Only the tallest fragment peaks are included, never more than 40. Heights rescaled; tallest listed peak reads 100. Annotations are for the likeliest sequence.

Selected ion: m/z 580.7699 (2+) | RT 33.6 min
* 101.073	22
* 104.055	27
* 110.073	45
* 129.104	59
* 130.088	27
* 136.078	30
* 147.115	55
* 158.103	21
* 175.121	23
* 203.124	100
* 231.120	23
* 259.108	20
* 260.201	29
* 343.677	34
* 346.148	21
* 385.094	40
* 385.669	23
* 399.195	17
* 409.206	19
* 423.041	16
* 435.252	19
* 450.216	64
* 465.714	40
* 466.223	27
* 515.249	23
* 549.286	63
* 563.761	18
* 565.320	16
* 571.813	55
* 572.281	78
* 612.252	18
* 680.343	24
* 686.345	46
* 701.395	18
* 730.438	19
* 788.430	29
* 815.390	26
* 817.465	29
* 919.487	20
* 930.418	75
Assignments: 175.121 is y1 +R, 450.216 is y3 +GW(+31.99), 549.286 is y4 +V, 686.345 is y5 +H, 343.677 is y5(2+), 815.390 is y6 +E, 930.418 is y7 +D, 465.714 is y7(2+), 515.249 is y8(2+) +V, 231.120 is b2 +MV, 346.148 is b3 +D, 612.252 is b5 +EH, 399.195 is y6-18(2+), 203.124 is a2, 104.055 is immonium M, 110.073 is immonium H
Peptide matches:
1) MVDEHVGW(+31.99)R (90%)
Precursor mass error: +14.8 ppm
Bonds covered: 7 of 8
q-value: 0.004
Protein: Tyrosine decarboxylase (tdc, A0AAW9K3Z8)
Position in protein: 34-42
Protein's organism: Carnobacterium maltaromaticum
Precursor neutral mass: 1159.525 Da
Order taken from the database: G7-W8

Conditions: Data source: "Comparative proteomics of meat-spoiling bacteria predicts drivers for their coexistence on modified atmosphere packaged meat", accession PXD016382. Sample conditions: material: bacterial cells; medium: meat simulation medium; time: exponential growth phase. Protease used: trypsin. Instrument: Q Exactive HF-X, HCD.